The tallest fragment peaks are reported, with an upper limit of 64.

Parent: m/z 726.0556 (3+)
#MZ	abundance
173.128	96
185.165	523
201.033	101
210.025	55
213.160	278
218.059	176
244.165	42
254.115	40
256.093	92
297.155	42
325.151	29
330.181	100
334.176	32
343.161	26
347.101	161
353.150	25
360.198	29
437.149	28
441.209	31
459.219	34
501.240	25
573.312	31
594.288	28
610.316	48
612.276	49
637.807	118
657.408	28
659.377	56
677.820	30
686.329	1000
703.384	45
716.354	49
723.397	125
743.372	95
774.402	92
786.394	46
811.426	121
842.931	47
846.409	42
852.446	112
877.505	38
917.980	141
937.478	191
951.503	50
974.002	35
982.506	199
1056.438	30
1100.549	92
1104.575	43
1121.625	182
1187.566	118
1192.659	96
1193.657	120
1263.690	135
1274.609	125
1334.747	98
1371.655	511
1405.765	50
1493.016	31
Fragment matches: 610.316 y5, 723.397 y6 +I, 852.446 y7 +E, 951.503 y8 +V, 1121.625 y10 +GL, 1192.659 y11 +A, 1263.690 y12 +A, 1334.747 y13 +A, 1405.765 y14 +A, 703.384 y14^2, 811.426 y16^2 +SE, 917.980 y19^2 +GGV, 982.506 y20^2 +E, 213.160 b2 +LV, 297.155 y5-17^2, 1104.575 y10-17, 974.002 y20-17^2, 185.165 a2, 343.161 int VEGG, 1193.657 y11 isotope
Call: LVEGGVSEAAAAGLVEIGDKYK 0.99
PTMs: none | Elemental formula: C96H158N24O33 | Explained intensity: 39% | Bond coverage: 12 of 21 | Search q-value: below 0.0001 | From protein: Secreted protein (spig-1, Q19615) | Location: 29-50 | Precursor neutral mass: 2175.145 Da | Residues whose order the peaks leave open: L1-V2, G4-V6, S7-E8, G13-L14, G18-K22

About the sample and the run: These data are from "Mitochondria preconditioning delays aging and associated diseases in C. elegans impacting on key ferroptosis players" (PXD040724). The sample was prepared from Caenorhabditis elegans. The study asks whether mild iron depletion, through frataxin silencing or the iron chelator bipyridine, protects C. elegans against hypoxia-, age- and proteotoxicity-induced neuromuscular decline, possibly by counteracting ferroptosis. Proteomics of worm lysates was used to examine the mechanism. Sample details: material: whole worms; extract: tryptic digest of worm lysate. Digest: trypsin. For these measurements the instrument was Q Exactive.